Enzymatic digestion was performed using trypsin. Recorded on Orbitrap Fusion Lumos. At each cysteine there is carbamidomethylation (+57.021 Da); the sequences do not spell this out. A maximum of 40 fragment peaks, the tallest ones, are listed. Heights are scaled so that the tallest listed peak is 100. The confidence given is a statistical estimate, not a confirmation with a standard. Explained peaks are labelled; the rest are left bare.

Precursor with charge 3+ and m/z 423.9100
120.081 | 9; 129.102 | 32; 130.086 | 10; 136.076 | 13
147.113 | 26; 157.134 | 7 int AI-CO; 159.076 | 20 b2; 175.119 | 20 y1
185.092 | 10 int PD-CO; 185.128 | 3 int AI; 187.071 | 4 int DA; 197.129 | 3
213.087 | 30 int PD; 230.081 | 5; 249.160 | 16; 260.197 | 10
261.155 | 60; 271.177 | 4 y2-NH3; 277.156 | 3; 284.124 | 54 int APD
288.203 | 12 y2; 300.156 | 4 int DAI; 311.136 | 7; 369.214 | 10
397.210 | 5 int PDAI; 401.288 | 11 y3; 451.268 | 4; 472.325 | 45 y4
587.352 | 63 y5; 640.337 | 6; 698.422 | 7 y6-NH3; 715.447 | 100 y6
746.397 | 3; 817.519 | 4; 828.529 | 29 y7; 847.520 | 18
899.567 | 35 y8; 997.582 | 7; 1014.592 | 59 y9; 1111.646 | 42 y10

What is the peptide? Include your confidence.
SAPDAIKDALLR
Match confidence: 99%
Competing matches: none close

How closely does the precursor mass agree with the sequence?
Calculated m/z 423.9102 implies an error of -0.5 ppm.

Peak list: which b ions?
b2.